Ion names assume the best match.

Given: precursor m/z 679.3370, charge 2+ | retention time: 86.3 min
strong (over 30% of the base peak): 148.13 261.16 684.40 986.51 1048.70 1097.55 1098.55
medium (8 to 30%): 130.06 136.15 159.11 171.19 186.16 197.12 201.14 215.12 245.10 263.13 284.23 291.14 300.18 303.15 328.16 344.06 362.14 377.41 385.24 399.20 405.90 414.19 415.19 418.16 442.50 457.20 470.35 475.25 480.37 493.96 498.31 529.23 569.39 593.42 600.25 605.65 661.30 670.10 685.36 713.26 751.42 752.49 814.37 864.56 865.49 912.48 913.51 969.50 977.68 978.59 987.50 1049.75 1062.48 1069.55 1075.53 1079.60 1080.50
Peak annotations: 148.13 = y1; 261.16 = y2; 171.19 = b1; 284.23 = b2; 385.24 = b3; 498.31 = b4; 569.39 = b5; 684.40 = b6; 912.48 = b7; 969.50 = b8; 1097.55 = b9; 130.06 = y1-H2O; 480.37 = b4-H2O; 1079.60 = b9-H2O; 470.35 = a4; 1069.55 = a9; 685.36 = b6 isotope; 913.51 = b7 isotope; 1098.55 = b9 isotope
Suggested sequence: [+42.0106]-KITIADC[+125.0477]GQLE
Est. probability: 0.85
Modified residues: acetylation on the N-terminus and N-ethylmaleimide on C7 | Molecular formula: C58H96N14O21S | Mass error: -0.1 ppm | Explained intensity: 48% | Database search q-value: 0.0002 | Species: Homo sapiens | Precursor neutral mass: 1356.659 Da

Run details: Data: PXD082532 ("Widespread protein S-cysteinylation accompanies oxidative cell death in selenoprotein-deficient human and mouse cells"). The study covers Homo sapiens and Mus musculus. The study asks whether disrupting selenocysteine metabolism upstream of GPX4 drives oxidative cell death, measuring protein S-cysteinylation. PSTK-knockout human HT-1080 cells and Txnrd1-knockout mouse Pfa1 cells were treated with or without buthionine sulfoximine to deplete glutathione, in the presence of liproxstatin-1, and cysteinylated, NEM-capped and unmodified cysteines were quantified in the same run. In situ TCA precipitation, lysis with NEM thiol blocking, acetone re-precipitation, in-gel trypsin digestion; C18 nanoLC 130-min gradient, Orbitrap Fusion Lumos with FAIMS (-40/-55/-70 V), DDA with HCD and ion-trap MS2. Sample conditions: extract: in-gel tryptic digest. Digestion of the proteins employed trypsin. Instrument used: Orbitrap Fusion Lumos. Fragmentation used: HCD. The fragment scans are low resolution (about ±0.5 m/z).